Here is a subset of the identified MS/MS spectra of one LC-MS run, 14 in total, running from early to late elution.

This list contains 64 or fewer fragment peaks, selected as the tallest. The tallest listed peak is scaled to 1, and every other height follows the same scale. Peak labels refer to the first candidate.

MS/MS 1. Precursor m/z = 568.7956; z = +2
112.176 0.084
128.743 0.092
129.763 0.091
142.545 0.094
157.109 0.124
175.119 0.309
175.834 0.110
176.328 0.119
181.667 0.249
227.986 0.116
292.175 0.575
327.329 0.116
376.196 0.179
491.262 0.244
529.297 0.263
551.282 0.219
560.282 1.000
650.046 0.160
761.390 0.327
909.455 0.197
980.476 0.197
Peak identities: 175.119 [y1 +R]; 376.196 [y3 +SN]; 909.455 [y8]; 980.476 [y9 +A]; 761.390 [b7]; 157.109 [y1-H2O]; 560.282 [precursor-NH3++]
Candidates:
* RAYAVAESNR, probability 90%
Calculated mass: 1135.5734 Da | Bonds covered: 4 of 9 | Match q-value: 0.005 | Protein match: Glutamyl-tRNA reductase (hemA, P9WMP7) | Observed mass: 1135.577 Da | Residues the ladder does not order: Y3-E7, S8-N9

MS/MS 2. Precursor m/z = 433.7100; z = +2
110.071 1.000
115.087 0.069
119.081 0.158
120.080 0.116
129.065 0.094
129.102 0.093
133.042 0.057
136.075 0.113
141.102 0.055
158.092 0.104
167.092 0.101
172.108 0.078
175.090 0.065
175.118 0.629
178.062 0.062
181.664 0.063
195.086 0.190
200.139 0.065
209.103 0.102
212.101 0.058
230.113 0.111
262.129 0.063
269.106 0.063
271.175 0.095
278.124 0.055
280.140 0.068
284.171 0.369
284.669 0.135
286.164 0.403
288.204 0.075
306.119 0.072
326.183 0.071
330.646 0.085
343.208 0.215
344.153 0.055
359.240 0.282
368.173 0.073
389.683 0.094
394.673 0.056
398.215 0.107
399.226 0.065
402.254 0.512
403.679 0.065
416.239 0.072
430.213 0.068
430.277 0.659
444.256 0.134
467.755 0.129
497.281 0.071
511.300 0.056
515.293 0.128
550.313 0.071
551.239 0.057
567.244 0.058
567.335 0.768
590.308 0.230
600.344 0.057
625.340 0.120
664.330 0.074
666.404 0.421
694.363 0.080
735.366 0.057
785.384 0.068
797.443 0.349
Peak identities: 551.239 [y4]; 664.330 [y5 +L]; 735.366 [y6 +A]; 129.102 [y1-H2O]; 175.090 [a2]
Candidates:
* MALEM[Oxidation]QK, probability 90%
Calculated mass: 865.4038 Da | Bonds covered: 3 of 6 | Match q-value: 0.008 | Protein match: Membrane protein insertase YidC (yidC, P9WIT5) | Observed mass: 865.405 Da | Residues the ladder does not order: E4-K7
Further peaks fit a co-eluting peptide: GATQGHSGTHMVHAALR, charge 4, m/z 433.47; its peaks: 129.065 [b2]; 175.118 [y1]; 230.113 [b3]; 288.204 [y2]; 359.240 [y3]; 430.277 [y4]; 567.335 [y5]; 666.404 [y6]; 797.443 [y7]

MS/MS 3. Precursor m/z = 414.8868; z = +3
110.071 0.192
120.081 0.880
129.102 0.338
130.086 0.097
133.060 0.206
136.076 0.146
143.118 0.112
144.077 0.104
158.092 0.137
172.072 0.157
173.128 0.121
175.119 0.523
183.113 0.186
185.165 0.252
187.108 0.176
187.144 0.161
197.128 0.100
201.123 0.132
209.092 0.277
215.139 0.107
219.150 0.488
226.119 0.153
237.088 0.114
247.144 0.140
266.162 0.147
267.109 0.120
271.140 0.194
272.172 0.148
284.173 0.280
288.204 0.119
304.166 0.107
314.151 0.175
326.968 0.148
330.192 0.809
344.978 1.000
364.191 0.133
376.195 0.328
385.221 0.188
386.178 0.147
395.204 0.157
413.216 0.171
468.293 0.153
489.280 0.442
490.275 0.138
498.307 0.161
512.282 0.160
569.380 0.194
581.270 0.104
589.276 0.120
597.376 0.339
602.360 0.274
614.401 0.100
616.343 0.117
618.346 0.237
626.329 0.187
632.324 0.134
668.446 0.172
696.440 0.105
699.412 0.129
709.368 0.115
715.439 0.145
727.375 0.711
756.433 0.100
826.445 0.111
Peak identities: 175.119 [y1 +R]; 376.195 [y3 +NS]; 489.280 [y4 +I]; 602.360 [y5 +L]; 699.412 [y6 +P]; 756.433 [y7 +G]; 158.092 [y1-NH3]
Candidates:
* ASDVNGPLINSR, probability 90%
Calculated mass: 1241.6364 Da | Bonds covered: 6 of 11 | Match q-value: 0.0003 | Protein match: Malate synthase G (glcB, P9WK17) | Observed mass: 1241.639 Da | Residues the ladder does not order: A1-N5, N10-S11
Further peaks fit a co-eluting peptide: NGVFVTNVEHK, charge 3, m/z 415.22; its peaks: 172.072 [b2]; 271.140 [b3]; 284.173 [y2]; 413.216 [y3]; 512.282 [y4]; 626.329 [y5]; 727.375 [y6]; 826.445 [y7]

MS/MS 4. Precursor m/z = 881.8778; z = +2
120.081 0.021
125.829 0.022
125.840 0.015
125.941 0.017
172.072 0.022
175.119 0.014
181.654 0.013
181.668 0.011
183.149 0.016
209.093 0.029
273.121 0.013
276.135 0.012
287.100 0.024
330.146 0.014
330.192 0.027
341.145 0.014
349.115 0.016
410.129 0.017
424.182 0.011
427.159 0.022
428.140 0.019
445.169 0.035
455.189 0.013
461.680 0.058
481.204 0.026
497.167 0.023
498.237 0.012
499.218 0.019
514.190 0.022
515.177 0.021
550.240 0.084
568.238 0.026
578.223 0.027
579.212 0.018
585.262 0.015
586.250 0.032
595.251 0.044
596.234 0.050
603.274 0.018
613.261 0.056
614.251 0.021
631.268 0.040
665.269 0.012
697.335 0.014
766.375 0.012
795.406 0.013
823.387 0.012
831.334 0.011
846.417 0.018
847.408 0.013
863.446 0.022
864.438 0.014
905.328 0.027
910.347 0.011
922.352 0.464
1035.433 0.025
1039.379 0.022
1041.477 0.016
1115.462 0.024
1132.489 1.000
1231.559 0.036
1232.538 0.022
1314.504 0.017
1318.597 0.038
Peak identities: 175.119 [y1 +R]; 550.240 [y5]; 665.269 [y6 +D]; 922.352 [y8 +PC[Carbamidomethyl]]; 461.680 [y8++]; 1035.433 [y9 +I]; 1132.489 [y10 +P]; 1231.559 [y11 +V]; 1318.597 [y12 +S]; 273.121 [b3 +GTN]; 330.146 [b4 +G]; 445.169 [b5 +D]; 631.268 [b7 +SV]; 905.328 [y8-NH3]; 1115.462 [y10-NH3]; 427.159 [b5-H2O]; 428.140 [b5-NH3]; 514.190 [b6-H2O]; 515.177 [b6-NH3]; 613.261 [b7-H2O]; 614.251 [b7-NH3]; 823.387 [b9-H2O]; 603.274 [a7]; 172.072 [int(NG)]; 287.100 [int(NGD)]
Candidates:
* GTNGDSVPIPC[Carbamidomethyl]DTC[Carbamidomethyl]GGR, probability 99%
Calculated mass: 1761.7410 Da | Bonds covered: 10 of 16 | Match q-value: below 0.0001 | Protein match: Chaperone protein DnaJ 2 (dnaJ2, P9WNV7) | Observed mass: 1761.741 Da | Residues the ladder does not order: G1-N3, P10-C11, T13-G16

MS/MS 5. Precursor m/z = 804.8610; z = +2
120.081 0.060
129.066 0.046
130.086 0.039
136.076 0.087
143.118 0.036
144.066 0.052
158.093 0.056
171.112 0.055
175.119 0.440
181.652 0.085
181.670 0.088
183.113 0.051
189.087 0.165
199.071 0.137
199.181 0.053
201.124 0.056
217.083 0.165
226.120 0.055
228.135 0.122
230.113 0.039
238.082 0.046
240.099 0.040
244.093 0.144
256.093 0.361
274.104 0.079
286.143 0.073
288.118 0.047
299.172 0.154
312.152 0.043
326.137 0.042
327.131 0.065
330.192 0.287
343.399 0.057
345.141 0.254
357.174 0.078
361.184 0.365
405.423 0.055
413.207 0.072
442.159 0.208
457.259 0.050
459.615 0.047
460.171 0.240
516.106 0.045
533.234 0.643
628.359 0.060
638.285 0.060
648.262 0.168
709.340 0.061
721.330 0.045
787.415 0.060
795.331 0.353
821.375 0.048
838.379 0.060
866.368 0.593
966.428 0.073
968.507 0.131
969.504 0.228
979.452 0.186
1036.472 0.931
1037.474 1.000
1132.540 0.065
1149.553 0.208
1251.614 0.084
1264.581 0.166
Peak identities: 175.119 [y1 +R]; 361.184 [y3 +AD]; 533.234 [y5 +GD]; 648.262 [y6 +D]; 795.331 [y7 +F]; 866.368 [y8 +A]; 979.452 [y9 +L]; 1036.472 [y10 +G]; 1149.553 [y11 +I]; 1264.581 [y12 +D]; 217.083 [b2 +DT]; 274.104 [b3 +G]; 345.141 [b4 +A]; 460.171 [b5 +D]; 158.093 [y1-NH3]; 1132.540 [y11-NH3]; 199.071 [b2-H2O]; 256.093 [b3-H2O]; 327.131 [b4-H2O]; 442.159 [b5-H2O]; 189.087 [a2]; 129.066 [int(GA)]; 143.118 [int(IG-CO)]; 171.112 [int(IG)]; 230.113 [int(TGA)]; 244.093 [int(GAD)]; 286.143 [int(DIG)]; 120.081 [immonium F]; 1037.474 [y10 M+1]
Candidates:
* DTGADIGLAFDGDADR, probability 99%
Calculated mass: 1607.7063 Da | Bonds covered: 12 of 15 | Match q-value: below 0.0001 | Protein match: Probable phosphomannomutase PmmA (PMM) (Phosphomannose mutase) (pmmA, O86374) | Observed mass: 1607.707 Da | Residues the ladder does not order: D1-T2, G12-D13, A14-D15

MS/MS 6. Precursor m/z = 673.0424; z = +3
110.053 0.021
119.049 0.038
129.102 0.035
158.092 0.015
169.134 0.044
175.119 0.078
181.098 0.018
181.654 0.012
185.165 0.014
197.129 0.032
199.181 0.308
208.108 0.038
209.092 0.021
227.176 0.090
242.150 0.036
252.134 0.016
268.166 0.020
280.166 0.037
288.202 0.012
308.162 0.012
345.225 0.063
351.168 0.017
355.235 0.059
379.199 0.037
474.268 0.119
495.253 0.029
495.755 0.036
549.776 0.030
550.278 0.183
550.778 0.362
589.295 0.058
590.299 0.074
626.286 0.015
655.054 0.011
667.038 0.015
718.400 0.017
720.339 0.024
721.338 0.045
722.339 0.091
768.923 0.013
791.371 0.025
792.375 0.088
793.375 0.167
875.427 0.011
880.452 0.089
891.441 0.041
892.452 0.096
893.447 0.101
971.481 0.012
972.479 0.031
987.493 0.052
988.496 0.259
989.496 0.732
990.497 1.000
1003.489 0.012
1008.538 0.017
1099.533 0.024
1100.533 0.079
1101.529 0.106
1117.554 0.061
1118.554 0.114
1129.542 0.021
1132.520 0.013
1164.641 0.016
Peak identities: 175.119 [y1 +R]; 880.452 [y8]; 1164.641 [y11 +GVK]; 718.400 [y14++ +ATV]; 768.923 [y15++ +T]; 158.092 [y1-NH3]; 208.108 [b2-H2O]; 209.092 [b2-NH3]; 351.168 [b4-NH3]; 667.038 [precursor-H2O+++]
Candidates:
* QPAALTATVGVKPTYGTVSR, probability 90%
Calculated mass: 2016.1004 Da | Bonds covered: 5 of 19 | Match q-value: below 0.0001 | Protein match: Glutamyl-tRNA(Gln) amidotransferase subunit A (gatA, P9WQA1) | Observed mass: 2016.105 Da | Residues the ladder does not order: Q1-L5, A7-V9, G10-K12, P13-S19

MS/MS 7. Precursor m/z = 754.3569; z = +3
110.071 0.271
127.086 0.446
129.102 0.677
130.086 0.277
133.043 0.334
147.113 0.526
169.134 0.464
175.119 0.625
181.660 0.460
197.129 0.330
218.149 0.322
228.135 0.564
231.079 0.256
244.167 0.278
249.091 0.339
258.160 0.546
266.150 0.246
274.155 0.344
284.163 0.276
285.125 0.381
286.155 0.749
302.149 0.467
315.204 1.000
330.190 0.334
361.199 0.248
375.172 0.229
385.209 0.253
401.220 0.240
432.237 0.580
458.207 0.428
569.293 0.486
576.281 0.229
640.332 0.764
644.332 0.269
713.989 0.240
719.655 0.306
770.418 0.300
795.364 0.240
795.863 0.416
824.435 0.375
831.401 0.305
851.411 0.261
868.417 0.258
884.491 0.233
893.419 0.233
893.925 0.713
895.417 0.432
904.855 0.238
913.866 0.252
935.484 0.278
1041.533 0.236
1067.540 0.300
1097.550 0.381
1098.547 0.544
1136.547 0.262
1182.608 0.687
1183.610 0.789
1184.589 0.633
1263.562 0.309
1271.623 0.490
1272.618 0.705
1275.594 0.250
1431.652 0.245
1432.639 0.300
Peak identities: 175.119 [y1 +R]; 361.199 [y2 +W]; 432.237 [y3 +A]; 569.293 [y4 +H]; 640.332 [y5 +A]; 1097.550 [y10]; 1184.589 [y11 +S]; 1271.623 [y12 +S]; 1431.652 [y13 +C[Carbamidomethyl]]; 795.364 [y15++ +SA]; 893.419 [y17++ +PV]; 228.135 [b3 +AGV]; 375.172 [b4 +M[Oxidation]]; 935.484 [y8-H2O]; 458.207 [b5-H2O]; 266.150 [int(PVS-H2O)]; 284.163 [int(PVS)]; 385.209 [int(TPVS)]; 110.071 [immonium H]; 133.043 [immonium C(cam)]; 795.863 [y15++ M+1]; 1272.618 [y12 M+1]
Candidates:
* AGVM[Oxidation]TPVSAC[Carbamidomethyl]SSGSEAIAHAWR, probability 99%
Calculated mass: 2260.0365 Da | Bonds covered: 13 of 21 | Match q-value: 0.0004 | Protein match: 3-oxoacyl-[acyl-carrier-protein] synthase 1 (kasA, P9WQD9) | Observed mass: 2260.049 Da | Residues the ladder does not order: A1-V3, P6-V7, S8-A9, G13-I17

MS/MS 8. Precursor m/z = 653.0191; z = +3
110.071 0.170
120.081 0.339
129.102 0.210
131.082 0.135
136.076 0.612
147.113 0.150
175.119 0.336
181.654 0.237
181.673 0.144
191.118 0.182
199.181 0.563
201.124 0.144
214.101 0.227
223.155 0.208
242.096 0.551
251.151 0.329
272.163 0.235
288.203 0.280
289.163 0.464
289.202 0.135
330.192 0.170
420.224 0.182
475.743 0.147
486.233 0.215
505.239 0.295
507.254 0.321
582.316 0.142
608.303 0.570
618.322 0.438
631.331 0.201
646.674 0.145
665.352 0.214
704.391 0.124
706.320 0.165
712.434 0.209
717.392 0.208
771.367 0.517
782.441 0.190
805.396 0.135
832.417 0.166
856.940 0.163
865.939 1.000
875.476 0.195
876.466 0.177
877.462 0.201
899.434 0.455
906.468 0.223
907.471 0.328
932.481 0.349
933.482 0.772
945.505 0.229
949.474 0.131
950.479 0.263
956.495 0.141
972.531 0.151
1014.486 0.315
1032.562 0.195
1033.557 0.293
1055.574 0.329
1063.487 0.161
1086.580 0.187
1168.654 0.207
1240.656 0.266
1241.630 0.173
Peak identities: 175.119 [y1 +R]; 289.163 [y2 +N]; 505.239 [y4 +TD]; 618.322 [y5 +L]; 717.392 [y6 +V]; 832.417 [y7 +D]; 865.939 [y15++]; 1240.656 [b11]; 856.940 [y15-H2O++]; 199.181 [a2]
Candidates:
* LISQRPTLSEDVLTDNR, probability 90%
Calculated mass: 1956.0276 Da | Bonds covered: 7 of 16 | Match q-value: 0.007 | Protein match: DNA-directed RNA polymerase subunit alpha (rpoA, P9WGZ1) | Observed mass: 1956.035 Da | Residues the ladder does not order: S3-E10, T14-D15
Further peaks fit a co-eluting peptide: VKDLPSAAYLQYTSGSTR, charge 3, m/z 653.01; its peaks: 420.224 [y4]; 507.254 [y5]; 608.303 [y6]; 771.367 [y7]; 782.441 [b8]; 945.505 [b9]

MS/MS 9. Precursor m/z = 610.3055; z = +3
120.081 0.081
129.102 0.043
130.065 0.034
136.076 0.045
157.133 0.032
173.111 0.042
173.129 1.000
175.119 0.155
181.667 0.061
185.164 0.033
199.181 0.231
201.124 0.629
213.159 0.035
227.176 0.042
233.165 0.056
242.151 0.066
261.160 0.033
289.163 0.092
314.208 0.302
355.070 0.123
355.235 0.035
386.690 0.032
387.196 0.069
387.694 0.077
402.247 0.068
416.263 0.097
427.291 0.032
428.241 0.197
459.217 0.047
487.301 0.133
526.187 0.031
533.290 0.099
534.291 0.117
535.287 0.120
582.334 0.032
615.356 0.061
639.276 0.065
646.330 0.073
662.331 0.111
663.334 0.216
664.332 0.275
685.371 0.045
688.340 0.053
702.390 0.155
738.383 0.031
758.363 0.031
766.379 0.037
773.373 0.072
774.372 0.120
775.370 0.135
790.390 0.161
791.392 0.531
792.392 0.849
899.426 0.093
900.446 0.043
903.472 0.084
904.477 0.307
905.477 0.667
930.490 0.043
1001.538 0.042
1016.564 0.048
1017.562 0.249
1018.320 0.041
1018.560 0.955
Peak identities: 175.119 [y1 +R]; 416.263 [y4 +GIA]; 487.301 [y5 +A]; 615.356 [y6 +Q]; 702.390 [y7 +S]; 930.490 [y9 +PM]; 261.160 [b2 +FI]; 899.426 [b8]; 685.371 [y7-NH3]; 233.165 [a2]; 120.081 [immonium F]
Candidates:
* FIISHEGDPMSQAGIAR, probability 99%
Calculated mass: 1827.8938 Da | Bonds covered: 7 of 16 | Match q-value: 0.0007 | Protein match: Siderophore exporter MmpL5 (mmpL5, P9WJV1) | Observed mass: 1827.895 Da | Residues the ladder does not order: F1-I2, I3-D8, P9-M10, G14-A16
Further peaks fit a co-eluting peptide: TVLIQEMINR, charge 2, m/z 608.84; its peaks: 201.124 [b2]; 289.163 [y2]; 314.208 [b3]; 402.247 [y3]; 427.291 [b4]; 533.290 [y4]; 662.331 [y5]; 790.390 [y6]; 903.472 [y7]; 1016.564 [y8]

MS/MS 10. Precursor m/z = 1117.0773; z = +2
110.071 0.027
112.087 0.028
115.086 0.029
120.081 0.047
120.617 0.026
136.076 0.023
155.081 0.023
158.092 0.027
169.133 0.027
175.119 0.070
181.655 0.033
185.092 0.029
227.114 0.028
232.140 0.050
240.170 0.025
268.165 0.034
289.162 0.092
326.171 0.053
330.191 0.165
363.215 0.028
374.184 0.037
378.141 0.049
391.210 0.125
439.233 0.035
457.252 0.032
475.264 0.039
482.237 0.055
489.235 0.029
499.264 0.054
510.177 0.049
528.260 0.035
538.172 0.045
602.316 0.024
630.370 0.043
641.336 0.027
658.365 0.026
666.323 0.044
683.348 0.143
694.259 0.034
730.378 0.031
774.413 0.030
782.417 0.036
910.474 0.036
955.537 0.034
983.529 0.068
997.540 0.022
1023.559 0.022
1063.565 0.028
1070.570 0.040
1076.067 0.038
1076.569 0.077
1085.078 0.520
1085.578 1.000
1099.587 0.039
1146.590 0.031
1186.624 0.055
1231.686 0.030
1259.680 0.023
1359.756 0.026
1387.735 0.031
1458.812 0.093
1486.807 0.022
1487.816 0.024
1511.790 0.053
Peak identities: 175.119 [y1 +R]; 232.140 [y2 +G]; 391.210 [b3 +FSR]; 658.365 [b6 +PGL]; 983.529 [b9 +PVE]; 1146.590 [b10 +Y]; 1259.680 [b11 +L]; 1387.735 [b12 +Q]; 1486.807 [b13 +V]; 158.092 [y1-NH3]; 499.264 [y5-CH4SO]; 683.348 [y7-CH4SO]; 782.417 [y8-CH4SO]; 910.474 [y9-CH4SO]; 1023.559 [y10-CH4SO]; 1186.624 [y11-CH4SO]; 1511.790 [y14-CH4SO]; 374.184 [b3-NH3]; 528.260 [b5-NH3]; 641.336 [b6-NH3]; 363.215 [a3]; 630.370 [a6]; 955.537 [a9]; 1231.686 [a11]; 1458.812 [a13]; 1085.078 [precursor-CH4SO++]; 112.087 [immonium R-NH3]; 120.081 [immonium F]; 136.076 [immonium Y]; 1085.578 [precursor-CH4SO++ M+1]; 1487.816 [b13 M+1]
Candidates:
* FSRPGLPVEYLQVPSPSM[Oxidation]GR, probability 90%
Calculated mass: 2232.1361 Da | Bonds covered: 9 of 19 | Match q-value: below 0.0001 | Observed mass: 2232.140 Da | Residues the ladder does not order: F1-R3, P4-L6, P7-E9, P14-M18

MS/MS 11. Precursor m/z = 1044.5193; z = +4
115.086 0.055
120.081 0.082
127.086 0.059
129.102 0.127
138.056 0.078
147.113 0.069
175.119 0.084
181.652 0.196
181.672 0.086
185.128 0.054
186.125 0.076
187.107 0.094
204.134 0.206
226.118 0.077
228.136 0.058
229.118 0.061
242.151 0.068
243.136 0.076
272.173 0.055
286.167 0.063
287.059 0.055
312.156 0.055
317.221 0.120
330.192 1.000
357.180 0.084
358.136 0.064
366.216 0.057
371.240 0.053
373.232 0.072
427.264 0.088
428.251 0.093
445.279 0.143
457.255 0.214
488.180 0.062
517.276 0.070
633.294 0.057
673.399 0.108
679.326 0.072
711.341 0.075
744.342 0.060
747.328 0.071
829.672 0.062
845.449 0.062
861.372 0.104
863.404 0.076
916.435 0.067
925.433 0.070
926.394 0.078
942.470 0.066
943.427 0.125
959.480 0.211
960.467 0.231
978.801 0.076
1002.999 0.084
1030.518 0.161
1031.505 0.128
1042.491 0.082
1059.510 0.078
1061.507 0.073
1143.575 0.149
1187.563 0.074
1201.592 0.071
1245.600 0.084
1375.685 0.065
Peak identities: 147.113 [y1 +K]; 204.134 [y2 +G]; 317.221 [y3 +I]; 445.279 [y4 +Q]; 673.399 [y6 +EV]; 845.449 [y8 +GD]; 959.480 [y9 +N]; 1030.518 [y10 +A]; 1143.575 [y33+++]; 243.136 [b2 +LE]; 357.180 [b3 +N]; 747.328 [b6 +NEF]; 861.372 [b7 +N]; 1059.510 [b9 +VV]; 129.102 [y1-H2O]; 186.125 [y2-H2O]; 187.107 [y2-NH3]; 427.264 [y4-H2O]; 428.251 [y4-NH3]; 942.470 [y9-NH3]; 943.427 [b8-NH3]; 1042.491 [b9-NH3]; 312.156 [int(PVD)]; 358.136 [int(ENN)]; 120.081 [immonium F]
Candidates:
* LENNEFNVVDVGSLNGTYVNREPVDSAVLANGDEVQIGK, probability 90%
Calculated mass: 4174.0455 Da | Bonds covered: 13 of 38 | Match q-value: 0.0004 | Protein match: Glycogen accumulation regulator GarA (garA, P9WJA9) | Observed mass: 4174.048 Da | Residues the ladder does not order: L1-E2, N4-F6, D10-L29, G32-D33, E34-V35

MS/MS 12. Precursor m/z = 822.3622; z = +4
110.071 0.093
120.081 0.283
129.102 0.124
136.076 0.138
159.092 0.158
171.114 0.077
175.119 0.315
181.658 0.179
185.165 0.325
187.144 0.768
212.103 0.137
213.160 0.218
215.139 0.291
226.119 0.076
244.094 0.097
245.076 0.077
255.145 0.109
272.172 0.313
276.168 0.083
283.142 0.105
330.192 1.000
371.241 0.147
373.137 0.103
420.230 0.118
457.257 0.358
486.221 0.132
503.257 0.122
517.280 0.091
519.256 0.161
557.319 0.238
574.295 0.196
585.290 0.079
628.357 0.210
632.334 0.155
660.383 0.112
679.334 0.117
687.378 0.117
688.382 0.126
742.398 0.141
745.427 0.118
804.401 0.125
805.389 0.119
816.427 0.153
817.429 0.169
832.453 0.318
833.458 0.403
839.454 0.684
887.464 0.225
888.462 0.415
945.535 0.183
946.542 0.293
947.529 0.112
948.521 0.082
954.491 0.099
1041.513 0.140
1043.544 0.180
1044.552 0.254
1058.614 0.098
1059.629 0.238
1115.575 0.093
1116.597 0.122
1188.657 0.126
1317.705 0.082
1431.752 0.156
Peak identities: 175.119 [y1 +R]; 272.172 [y2 +P]; 371.241 [y3 +V]; 557.319 [y4 +W]; 628.357 [y5 +A]; 742.398 [y6 +N]; 839.454 [y7 +P]; 420.230 [y7++]; 1041.513 [y9 +SD]; 215.139 [b2 +TL]; 255.145 [y2-NH3]; 187.144 [a2]; 283.142 [int(PNA)]; 373.137 [int(GEAD)]; 110.071 [immonium H]; 120.081 [immonium F]; 136.076 [immonium Y]; 159.092 [immonium W]
Candidates:
* TLLGEADTAEHGHDDEYDEFSDPNAWVPR, probability 90%
Calculated mass: 3285.4123 Da | Bonds covered: 9 of 28 | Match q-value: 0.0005 | Protein match: Uncharacterized protein Rv0634A (Rv0634A, P9WKS5) | Observed mass: 3285.420 Da | Residues the ladder does not order: T1-L2, L3-F20, S21-D22
Further peaks fit a co-eluting peptide: LVVSSYQAVSGSGLAGVAELAEQAR, charge 3, m/z 821.44; its peaks: 213.160 [b2]; 503.257 [y4]; 574.295 [y5]; 687.378 [y6]; 816.427 [y7]; 887.464 [y8]; 1043.544 [y10]

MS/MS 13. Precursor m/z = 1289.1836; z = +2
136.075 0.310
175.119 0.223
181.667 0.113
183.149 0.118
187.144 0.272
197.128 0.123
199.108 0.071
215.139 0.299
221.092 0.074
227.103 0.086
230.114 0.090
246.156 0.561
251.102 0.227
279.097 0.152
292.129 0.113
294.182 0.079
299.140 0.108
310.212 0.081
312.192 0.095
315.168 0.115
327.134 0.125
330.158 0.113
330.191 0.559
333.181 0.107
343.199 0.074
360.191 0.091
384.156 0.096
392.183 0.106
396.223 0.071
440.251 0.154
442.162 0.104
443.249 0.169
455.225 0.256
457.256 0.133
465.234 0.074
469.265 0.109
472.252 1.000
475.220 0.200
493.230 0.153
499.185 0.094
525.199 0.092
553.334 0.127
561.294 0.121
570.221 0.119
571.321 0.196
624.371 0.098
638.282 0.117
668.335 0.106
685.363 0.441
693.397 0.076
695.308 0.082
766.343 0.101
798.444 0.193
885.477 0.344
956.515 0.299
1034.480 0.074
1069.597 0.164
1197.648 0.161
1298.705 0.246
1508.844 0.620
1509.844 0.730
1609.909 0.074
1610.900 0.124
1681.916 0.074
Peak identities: 175.119 [y1 +R]; 246.156 [y2 +A]; 472.252 [y4 +PE]; 571.321 [y5 +V]; 685.363 [y6 +N]; 798.444 [y7 +I]; 885.477 [y8 +S]; 956.515 [y9 +A]; 1069.597 [y10 +L]; 1197.648 [y11 +Q]; 1298.705 [y12 +T]; 1508.844 [y14 +PI]; 215.139 [b2 +IT]; 443.249 [b4 +ID]; 455.225 [y4-NH3]; 668.335 [y6-NH3]; 197.128 [b2-H2O]; 310.212 [b3-H2O]; 187.144 [a2]; 199.108 [int(TP)]; 221.092 [int(YG)]; 227.103 [int(PE)]; 230.114 [int(TQ)]; 251.102 [int(DY-CO)]; 279.097 [int(DY)]; 292.129 [int(YGA)]; 294.182 [int(TPI-H2O)]; 299.140 [int(YY-CO)]; 312.192 [int(TPI)]; 315.168 [int(SIN)]; 327.134 [int(YY)]; 343.199 [int(ITQ)]; 384.156 [int(YYG)]; 392.183 [int(IDY)]; 440.251 [int(PITQ)]; 442.162 [int(DYY)]; 493.230 [int(TIDY)]; 499.185 [int(DYYG)]; 553.334 [int(PITQL)]; 624.371 [int(PITQLA)]; 136.075 [immonium Y]; 1509.844 [y14 M+1]
Candidates:
* ITIDYYGAATPITQLASINVPEAR, probability 99%
Calculated mass: 2576.3486 Da | Bonds covered: 14 of 23 | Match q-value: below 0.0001 | Protein match: Ribosome-recycling factor (frr, P9WGY1) | Observed mass: 2576.353 Da | Residues the ladder does not order: I1-T2, I3-D4, Y5-T10, P11-I12, P21-E22

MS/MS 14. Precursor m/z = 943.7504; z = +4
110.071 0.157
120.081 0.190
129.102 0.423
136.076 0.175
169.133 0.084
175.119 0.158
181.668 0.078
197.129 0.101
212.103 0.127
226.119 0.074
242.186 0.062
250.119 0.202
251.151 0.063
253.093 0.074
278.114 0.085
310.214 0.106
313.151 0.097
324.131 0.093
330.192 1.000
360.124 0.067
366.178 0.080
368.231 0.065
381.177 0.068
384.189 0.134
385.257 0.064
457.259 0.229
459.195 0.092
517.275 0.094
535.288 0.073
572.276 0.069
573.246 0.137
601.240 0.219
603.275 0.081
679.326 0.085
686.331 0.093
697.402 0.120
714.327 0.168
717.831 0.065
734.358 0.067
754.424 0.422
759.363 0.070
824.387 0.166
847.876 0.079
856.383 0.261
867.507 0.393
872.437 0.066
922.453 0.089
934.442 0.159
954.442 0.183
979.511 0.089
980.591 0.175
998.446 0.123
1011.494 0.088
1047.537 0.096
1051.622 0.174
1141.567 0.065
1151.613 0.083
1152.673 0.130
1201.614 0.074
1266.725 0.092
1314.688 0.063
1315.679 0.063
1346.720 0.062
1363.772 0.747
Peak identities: 175.119 [y1 +R]; 385.257 [y3 +PI]; 697.402 [y6 +PNT]; 754.424 [y7 +G]; 867.507 [y8 +I]; 980.591 [y9 +I]; 1051.622 [y10 +A]; 1152.673 [y11 +T]; 1266.725 [y12 +N]; 1363.772 [y13 +P]; 278.114 [b2 +NY]; 601.240 [b5 +ADH]; 714.327 [b6 +I]; 856.383 [b16++]; 954.442 [b18++ +PV]; 368.231 [y3-NH3]; 847.876 [b16-NH3++]; 250.119 [a2]; 573.246 [a5]; 686.331 [a6]; 169.133 [int(PV-CO)]; 197.129 [int(PV)]; 212.103 [int(PN)]; 242.186 [int(LK)]; 251.151 [int(HI)]; 253.093 [int(DH)]; 310.214 [int(PVI)]; 313.151 [int(PNT)]; 324.131 [int(ADH)]; 366.178 [int(DHI)]; 381.177 [int(PPAD)]; 384.189 [int(PNTA)]; 110.071 [immonium H]; 120.081 [immonium F]; 136.076 [immonium Y]
Candidates:
* NYADHIAEM[Oxidation]GGRPPADPVIFLKPNTAIIGPNTPIR, probability 90%
Calculated mass: 3770.9566 Da | Bonds covered: 15 of 34 | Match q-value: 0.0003 | Protein match: Protein Rv2993c (Rv2993c, I6Y276) | Observed mass: 3770.972 Da | Residues the ladder does not order: N1-Y2, A3-H5, A7-D16, P17-V18, I19-K22, P30-T32, P33-I34

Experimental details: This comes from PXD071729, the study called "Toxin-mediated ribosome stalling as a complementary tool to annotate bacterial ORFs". The specimen is from Mycobacterium tuberculosis H37Rv. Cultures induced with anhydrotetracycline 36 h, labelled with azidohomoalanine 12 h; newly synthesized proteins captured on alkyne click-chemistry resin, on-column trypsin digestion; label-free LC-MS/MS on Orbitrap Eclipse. Proteolysis was carried out with trypsin. For these measurements the instrument was Orbitrap Eclipse.